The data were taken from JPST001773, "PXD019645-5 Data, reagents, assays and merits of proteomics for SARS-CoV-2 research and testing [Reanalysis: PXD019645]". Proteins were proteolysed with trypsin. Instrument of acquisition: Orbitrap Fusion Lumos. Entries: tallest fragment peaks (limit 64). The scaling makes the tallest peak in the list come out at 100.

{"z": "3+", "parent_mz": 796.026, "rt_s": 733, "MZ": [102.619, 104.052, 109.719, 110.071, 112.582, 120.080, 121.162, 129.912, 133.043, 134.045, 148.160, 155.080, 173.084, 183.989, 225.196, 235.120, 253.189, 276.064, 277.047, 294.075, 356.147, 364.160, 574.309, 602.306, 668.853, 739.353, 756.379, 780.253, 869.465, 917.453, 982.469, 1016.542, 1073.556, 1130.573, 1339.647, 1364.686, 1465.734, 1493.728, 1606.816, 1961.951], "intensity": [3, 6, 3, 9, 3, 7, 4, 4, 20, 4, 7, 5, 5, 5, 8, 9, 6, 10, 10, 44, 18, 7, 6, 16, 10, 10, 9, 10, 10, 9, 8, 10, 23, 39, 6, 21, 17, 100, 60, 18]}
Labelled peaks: 134.05 -> y1 +D; 294.08 -> y2 +C[Carbamidomethyl]; 780.25 -> y6; 602.31 -> b5; 756.38 -> b7 +PG; 869.47 -> b8 +I; 1016.54 -> b9 +F; 1130.57 -> b10 +N; 1364.69 -> b12 +PH; 1493.73 -> b13 +E; 1606.82 -> b14 +I; 1961.95 -> b17 +PEE; 276.06 -> y2-H2O; 739.35 -> b7-NH3; 574.31 -> a5; 1465.73 -> a13; 155.08 -> int. PG; 235.12 -> int. PH; 356.15 -> int. PEE; 364.16 -> int. PHE; 104.05 -> immonium M; 110.07 -> immonium H; 120.08 -> immonium F; 133.04 -> immonium C(cam)
Peptide: RQMSVPGIFNPHEIPEEMC[Carbamidomethyl]D
Est. probability: 99%
Elemental formula: C101H156N28O33S3; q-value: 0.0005; Precursor neutral mass: 2385.056 Da; Residues whose order the peaks leave open: R1-V5, P6-G7, P11-H12, P15-E17